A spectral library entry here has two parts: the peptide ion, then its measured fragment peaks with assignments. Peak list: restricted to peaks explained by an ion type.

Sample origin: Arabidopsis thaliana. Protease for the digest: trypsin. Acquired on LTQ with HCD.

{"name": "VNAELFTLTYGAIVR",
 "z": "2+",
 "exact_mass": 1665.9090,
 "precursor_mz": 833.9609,
 "mz_array": [102.06, 120.08, 136.08, 175.12, 214.12, 285.16, 315.13, 414.20, 428.21, 515.33, 678.39, 779.44, 892.53, 993.57, 1140.64, 1253.72],
 "intensity_array": [20, 100, 28, 61, 56, 39, 23, 20, 22, 22, 22, 46, 26, 55, 63, 25],
 "label": ["imm E", "imm F", "imm Y", "y1", "b2", "b3", "NAE internal", "b4", "NAEL internal", "y5", "y6", "y7", "y8", "y9", "y10", "y11"]}
Confidence: very high, 99%